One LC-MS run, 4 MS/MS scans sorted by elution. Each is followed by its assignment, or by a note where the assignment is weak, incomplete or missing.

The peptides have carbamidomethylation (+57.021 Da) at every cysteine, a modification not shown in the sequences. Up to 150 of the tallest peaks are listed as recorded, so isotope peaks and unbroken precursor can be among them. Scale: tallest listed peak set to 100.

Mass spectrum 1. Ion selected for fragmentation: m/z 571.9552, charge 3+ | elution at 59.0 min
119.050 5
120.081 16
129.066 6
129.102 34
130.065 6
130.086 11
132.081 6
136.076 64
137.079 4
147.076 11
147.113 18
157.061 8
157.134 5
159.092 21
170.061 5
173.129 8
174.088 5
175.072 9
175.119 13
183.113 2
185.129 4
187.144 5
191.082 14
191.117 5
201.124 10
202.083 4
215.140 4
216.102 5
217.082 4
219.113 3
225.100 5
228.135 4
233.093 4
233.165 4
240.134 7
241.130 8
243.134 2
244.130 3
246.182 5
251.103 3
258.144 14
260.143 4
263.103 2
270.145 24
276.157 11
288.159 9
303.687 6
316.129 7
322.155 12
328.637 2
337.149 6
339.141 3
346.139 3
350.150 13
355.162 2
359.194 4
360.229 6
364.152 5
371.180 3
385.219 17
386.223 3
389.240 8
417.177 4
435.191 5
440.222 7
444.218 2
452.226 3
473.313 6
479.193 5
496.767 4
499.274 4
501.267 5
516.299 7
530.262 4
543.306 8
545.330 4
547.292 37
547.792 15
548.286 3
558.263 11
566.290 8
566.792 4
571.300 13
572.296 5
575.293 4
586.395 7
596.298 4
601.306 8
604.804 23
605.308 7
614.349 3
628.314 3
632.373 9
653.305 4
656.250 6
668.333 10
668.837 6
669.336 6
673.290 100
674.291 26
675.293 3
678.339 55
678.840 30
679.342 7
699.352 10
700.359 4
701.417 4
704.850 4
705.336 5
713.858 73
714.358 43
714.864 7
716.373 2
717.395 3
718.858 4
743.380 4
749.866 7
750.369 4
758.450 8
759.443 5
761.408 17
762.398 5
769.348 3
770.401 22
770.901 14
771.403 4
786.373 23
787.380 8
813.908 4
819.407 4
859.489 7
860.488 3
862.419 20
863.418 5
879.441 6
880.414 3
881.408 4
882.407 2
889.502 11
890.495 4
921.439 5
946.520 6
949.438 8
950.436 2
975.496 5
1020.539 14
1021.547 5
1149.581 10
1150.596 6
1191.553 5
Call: SSLAFDTIYAEGQRR, probability 99%
Annotated peaks: y12 2+ (713.858), imm Y (136.076), y11 2+ (678.339), y12 2+ M+1 (714.358), y9 2+ (547.292), y11 2+ M+1 (678.840), b3-H2O (270.145), y10 2+ (604.804), y13 2+ (770.401), y7-NH3 (862.419), imm F (120.081), y9 2+ M+1 (547.792), y13 2+ M+1 (770.901), y1 (175.119), a2 (147.076), internal-SL (201.124), y6-NH3 (699.352), b3 (288.159), b2 (175.072), internal-SL-CO (173.129), b2-H2O (157.061), y12 2+ M+2 (714.864), y10 2+ M+1 (605.308), y11 2+ M+2 (679.342), y7 2+ (440.222), y4 (516.299), y7 (879.441), internal-LA-CO (157.134), internal-AF-CO (191.117), internal-FDT (364.152), internal-TI-CO (187.144), y12-NH3 2+ (705.336), internal-AFDT (435.191), y8-NH3 (975.496), y7-NH3 M+1 (863.418), imm Y M+1 (137.079), b4 (359.194), internal-TI (215.140), y8 2+ (496.767), y12-H2O 2+ (704.850), y13 2+ M+2 (771.403), y6-NH3 M+1 (700.359), internal-LA (185.129), y4-NH3 (499.274), y14 2+ (813.908), y10-NH3 2+ (596.298), internal-DT (217.082), y5-NH3 (628.314), internal-AF (219.113), internal-FDT-H2O (346.139), internal-FD (263.103), y6 (716.373), internal-SL-H2O (183.113)
Probably co-isolated: TREGNDLYWEMKESGVIEK [z=4] - y1 (147.113), y2 (276.157), y3 (389.240), b4 (444.218), y5 (545.330), b5 (558.263), b6 (673.290), y7 (761.408), b7 (786.373), y8 (889.502), b8 (949.438), y9 (1020.539), y10 (1149.581)

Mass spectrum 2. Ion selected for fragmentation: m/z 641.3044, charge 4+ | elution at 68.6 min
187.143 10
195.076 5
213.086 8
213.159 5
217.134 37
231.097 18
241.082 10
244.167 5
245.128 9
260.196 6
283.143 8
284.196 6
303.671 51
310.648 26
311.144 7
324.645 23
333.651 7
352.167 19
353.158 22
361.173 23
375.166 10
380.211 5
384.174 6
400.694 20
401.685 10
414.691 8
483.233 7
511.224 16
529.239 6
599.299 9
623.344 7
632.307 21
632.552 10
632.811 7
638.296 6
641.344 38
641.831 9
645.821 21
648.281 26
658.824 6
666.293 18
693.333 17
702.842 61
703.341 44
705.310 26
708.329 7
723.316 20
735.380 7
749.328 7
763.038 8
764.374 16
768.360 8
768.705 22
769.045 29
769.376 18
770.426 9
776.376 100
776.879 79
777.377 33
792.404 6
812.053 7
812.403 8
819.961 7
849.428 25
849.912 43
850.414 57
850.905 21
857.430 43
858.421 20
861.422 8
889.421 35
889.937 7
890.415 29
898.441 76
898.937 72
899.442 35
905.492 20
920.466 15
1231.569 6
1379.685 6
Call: EEGGRHTPFFNNYRPQFYFR, probability 99%
Annotated peaks: y11 2+ (776.376), y11 2+ M+1 (776.879), y13 2+ (898.441), y13 2+ M+1 (898.937), y10 2+ (702.842), y12 2+ M+1 (850.414), y10 2+ M+1 (703.341), y6 (857.430), y12 2+ (849.912), internal-PF-CO (217.134), y13 2+ M+2 (899.442), y11 2+ M+2 (777.377), y18 3+ M+1 (769.045), b6-H2O (648.281), b6-H2O 2+ (324.645), y18 3+ (768.705), y9 2+ (645.821), a2 (231.097), b6 (666.293), y18 3+ M+2 (769.376), b17 3+ (693.333), b5-H2O (511.224), b2-H2O (241.082), b7-H2O 2+ (375.166), internal-PF (245.128), y13 3+ (599.299), b7-H2O (749.328), internal-HTPF (483.233), b6 2+ (333.651), b7 2+ (384.174), b5 (529.239), a6 (638.296)

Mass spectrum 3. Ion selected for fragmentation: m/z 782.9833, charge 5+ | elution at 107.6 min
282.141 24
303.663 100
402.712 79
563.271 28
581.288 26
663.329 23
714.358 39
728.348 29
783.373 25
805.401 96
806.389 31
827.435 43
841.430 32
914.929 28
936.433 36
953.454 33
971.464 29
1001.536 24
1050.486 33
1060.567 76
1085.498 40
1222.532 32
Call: QLAMHVAAMNPSVLSYKELSEEFIHDELAQMNHK, probability 60% / none of these, probability 40%
Annotated peaks: b8-NH3 (805.401), b8-H2O 2+ (402.712), y9 (1085.498), b9-NH3 (936.433), b10-NH3 (1050.486), b9 (953.454), y7 (841.430), y13 2+ (806.389), y6 (728.348), b5-H2O (563.271), b5 (581.288), b5-H2O 2+ (282.141), b6-NH3 (663.329)

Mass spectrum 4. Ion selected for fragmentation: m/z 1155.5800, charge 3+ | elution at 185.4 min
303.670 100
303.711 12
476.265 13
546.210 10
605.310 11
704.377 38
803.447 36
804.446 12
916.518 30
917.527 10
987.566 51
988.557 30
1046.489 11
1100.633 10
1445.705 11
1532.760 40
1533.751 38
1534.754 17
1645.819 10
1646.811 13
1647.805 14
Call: LLAAGNDFNFVTNVDDILSDDDIAIVVELMGR, probability 90%
Annotated peaks: y9 (987.566), y14 (1532.760), y6 (704.377), y14 M+1 (1533.751), y7 (803.447), y8 (916.518), y14 M+2 (1534.754), y15 M+2 (1647.805), y4 (476.265), y15 M+1 (1646.811), y7 M+1 (804.446), b10-NH3 (1046.489), y13 (1445.705), y5 (605.310), y8 M+1 (917.527), y15 (1645.819), y10 (1100.633)

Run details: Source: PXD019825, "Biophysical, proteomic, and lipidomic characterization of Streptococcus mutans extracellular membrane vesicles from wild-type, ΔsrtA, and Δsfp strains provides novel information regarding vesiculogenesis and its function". The sample comes from Streptococcus mutans serotype C. The sample: material: cytoplasmic membrane; medium: Terleckyj defined medium; genotype: wild type. Enzyme used for proteolysis: trypsin. The data come from Q Exactive HF.